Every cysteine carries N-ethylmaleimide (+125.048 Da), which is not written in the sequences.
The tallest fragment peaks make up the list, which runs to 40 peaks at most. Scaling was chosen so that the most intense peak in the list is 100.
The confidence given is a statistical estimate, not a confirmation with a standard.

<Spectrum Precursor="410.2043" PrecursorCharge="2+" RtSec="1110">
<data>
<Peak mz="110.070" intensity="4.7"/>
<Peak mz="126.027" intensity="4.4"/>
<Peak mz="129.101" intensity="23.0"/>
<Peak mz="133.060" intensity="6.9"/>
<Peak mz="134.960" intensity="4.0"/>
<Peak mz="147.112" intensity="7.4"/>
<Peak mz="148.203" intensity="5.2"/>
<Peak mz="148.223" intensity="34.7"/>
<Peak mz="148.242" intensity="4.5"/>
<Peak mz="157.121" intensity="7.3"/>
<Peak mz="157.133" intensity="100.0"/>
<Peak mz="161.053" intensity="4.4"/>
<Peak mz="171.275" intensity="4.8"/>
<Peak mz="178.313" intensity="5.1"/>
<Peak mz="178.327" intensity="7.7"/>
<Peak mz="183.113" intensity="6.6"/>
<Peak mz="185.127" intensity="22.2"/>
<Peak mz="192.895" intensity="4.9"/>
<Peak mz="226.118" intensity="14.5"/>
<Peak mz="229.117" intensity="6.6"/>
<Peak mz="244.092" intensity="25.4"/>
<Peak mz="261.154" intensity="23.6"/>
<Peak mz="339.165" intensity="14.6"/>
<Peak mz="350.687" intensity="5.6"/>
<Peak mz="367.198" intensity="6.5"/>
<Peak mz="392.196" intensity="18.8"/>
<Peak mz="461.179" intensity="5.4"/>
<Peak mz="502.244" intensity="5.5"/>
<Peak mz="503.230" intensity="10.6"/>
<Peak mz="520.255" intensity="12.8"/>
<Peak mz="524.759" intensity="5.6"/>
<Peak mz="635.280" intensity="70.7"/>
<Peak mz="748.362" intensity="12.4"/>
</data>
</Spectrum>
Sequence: ALDQMNK (prob. 99%)
PTMs: none; Calculated mass: 818.3956 Da; Share of listed intensity explained: 68%; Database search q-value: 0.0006; Measured neutral mass: 818.394 Da; Residues whose order the peaks leave open: none
What each peak is: y1-18 (129.10), y1 (147.11), a2 (157.13), b2 (185.13), LD internal (229.12), DQ internal (244.09), y2 (261.15), y3 (392.20), y4-18 (502.24), y4-17 (503.23), y4 (520.26), y5 (635.28), y6 (748.36)

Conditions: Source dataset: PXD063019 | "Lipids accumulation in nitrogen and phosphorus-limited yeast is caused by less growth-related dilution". Organisms in this study: Yarrowia lipolytica and Rhodotorula toruloides. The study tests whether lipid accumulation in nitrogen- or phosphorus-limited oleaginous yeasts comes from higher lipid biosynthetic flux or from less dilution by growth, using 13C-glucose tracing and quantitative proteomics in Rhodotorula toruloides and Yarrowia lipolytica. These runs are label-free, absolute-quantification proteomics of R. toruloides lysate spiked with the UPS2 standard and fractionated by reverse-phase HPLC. Sample conditions: strain: IFO0880; material: cells; method: label-free data-dependent acquisition, Orbitrap Fusion Lumos. Enzyme used for proteolysis: trypsin. Fragmentation was done with HCD.